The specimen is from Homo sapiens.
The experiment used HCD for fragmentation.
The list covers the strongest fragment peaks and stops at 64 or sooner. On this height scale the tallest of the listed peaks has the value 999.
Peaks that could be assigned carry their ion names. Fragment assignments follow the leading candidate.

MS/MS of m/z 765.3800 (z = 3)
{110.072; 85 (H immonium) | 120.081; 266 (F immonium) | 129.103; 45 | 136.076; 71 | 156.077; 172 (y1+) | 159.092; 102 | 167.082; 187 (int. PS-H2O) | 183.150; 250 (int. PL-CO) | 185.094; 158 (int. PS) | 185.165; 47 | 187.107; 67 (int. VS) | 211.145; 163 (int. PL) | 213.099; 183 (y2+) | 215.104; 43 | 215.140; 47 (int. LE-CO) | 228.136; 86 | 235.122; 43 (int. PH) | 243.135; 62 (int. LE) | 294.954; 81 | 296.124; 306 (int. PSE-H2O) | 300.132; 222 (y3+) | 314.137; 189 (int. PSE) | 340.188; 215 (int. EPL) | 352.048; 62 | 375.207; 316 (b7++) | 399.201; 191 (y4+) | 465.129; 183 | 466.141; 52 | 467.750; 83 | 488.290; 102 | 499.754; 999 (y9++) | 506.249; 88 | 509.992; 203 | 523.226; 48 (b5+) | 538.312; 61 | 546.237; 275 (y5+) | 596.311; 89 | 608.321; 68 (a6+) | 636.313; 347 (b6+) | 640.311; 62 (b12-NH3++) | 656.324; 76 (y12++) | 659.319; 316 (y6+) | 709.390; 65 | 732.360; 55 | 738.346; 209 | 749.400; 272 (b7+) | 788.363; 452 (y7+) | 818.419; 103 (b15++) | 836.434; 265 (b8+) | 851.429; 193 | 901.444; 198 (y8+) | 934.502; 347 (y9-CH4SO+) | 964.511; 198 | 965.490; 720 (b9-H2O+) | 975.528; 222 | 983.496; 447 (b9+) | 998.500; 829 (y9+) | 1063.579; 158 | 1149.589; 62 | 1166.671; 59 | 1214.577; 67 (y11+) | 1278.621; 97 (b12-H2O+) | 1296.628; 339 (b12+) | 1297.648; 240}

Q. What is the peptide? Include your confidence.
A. SSNPHLLSFPSEPLELM[Oxidation]VSGH
Estimated confidence: 99%

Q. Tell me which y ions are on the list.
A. y1, y2, y3, y4, y5, y6, y7, y8, y9, y11 and y12.

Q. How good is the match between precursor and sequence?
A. Theoretical m/z = 765.3756, thus error = +5.8 ppm.

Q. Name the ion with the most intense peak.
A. You are looking at y9++ at m/z 499.754, which corresponds to the last 9 residues (PLELMVSGH), charge 2+.

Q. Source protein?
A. Leukocyte immunoglobulin-like receptor subfamily A member 6 (LILRA6, Q6PI73), residues 401 to 421.